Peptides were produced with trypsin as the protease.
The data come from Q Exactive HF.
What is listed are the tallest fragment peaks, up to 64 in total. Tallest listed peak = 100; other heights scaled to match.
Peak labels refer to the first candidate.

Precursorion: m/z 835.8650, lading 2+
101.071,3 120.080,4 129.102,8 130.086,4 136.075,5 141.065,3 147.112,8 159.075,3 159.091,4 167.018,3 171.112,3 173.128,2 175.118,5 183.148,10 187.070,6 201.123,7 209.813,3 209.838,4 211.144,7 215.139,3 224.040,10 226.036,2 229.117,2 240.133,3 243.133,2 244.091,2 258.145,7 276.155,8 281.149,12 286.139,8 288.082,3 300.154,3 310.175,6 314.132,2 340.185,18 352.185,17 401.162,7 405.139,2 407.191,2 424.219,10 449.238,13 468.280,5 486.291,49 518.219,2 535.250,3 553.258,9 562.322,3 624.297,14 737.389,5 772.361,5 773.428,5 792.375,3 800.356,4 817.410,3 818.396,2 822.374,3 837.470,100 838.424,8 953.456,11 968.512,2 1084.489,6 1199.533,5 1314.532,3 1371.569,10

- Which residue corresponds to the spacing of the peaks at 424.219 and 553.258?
  Peak-to-peak difference 129.039; matches glutamate (E), residue mass 129.043.

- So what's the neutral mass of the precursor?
  Multiplying (m/z − 1.00728) by 2 gives a neutral mass of 1669.715 Da.

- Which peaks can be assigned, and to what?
  y1 +K	147.112
y2 +Y	310.175
y3 +N	424.219
y4 +E	553.258
y5 +A	624.297
y6 +L	737.389
y7 +T	838.424
y8 +D	953.456
y9 +M	1084.489
y10 +D	1199.533
y11 +D	1314.532
y12 +G	1371.569
y14++ +DL	800.356
b2 +AD	187.070
b3 +L	300.154
y1-H2O	129.102
y1-NH3	130.086
y3-NH3	407.191
y4-H2O	535.250
a2	159.075
int DLG	286.139
int GDD	288.082
Imm-Y	136.075

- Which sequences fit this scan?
  ADLGDDMDTLAENYK [99%]

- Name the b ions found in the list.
  b2 and b3.

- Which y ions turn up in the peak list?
  y1, y2, y3, y4, y5, y6, y7, y8, y9, y10, y11, y12 and y14.